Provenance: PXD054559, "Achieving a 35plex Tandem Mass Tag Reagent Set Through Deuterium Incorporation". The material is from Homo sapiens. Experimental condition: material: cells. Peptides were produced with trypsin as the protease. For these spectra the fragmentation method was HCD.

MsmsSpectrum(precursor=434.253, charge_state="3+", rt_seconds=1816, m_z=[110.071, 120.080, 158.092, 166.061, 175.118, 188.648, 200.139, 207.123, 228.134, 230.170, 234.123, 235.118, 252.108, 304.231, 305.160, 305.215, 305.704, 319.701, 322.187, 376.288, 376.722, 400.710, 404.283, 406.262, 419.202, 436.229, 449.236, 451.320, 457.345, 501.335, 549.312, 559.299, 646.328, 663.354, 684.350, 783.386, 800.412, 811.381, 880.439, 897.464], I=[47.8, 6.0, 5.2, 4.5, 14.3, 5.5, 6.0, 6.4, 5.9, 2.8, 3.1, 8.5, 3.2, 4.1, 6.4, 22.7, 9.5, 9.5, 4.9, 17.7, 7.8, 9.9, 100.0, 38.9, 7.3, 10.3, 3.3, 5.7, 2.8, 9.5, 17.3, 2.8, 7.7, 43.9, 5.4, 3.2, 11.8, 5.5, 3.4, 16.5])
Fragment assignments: 175.12 = y1; 322.19 = y2; 436.23 = y3; 549.31 = y4; 663.35 = y5; 800.41 = y6; 400.71 = y6^2; 897.46 = y7; 449.24 = y7^2; 404.28 = b1; 501.34 = b2; 319.70 = b3^2; 376.72 = b4^2; 158.09 = y1-17; 305.16 = y2-17; 419.20 = y3-17; 646.33 = y5-17; 783.39 = y6-17; 880.44 = y7-17; 376.29 = a1; 200.14 = int. NI-28; 207.12 = int. PH-28; 228.13 = int. NI; 235.12 = int. PH; 252.11 = int. HN; 110.07 = imm H; 120.08 = imm F; 305.22 = whole tag
ID: (tmtpro)-VPHNINFR - confident
PTMs: a TMTpro tag on the N-terminus
Bond coverage: 7 of 7
Taxon: Homo sapiens
Measured neutral mass: 1299.737 Da
Stretches of unproven order: none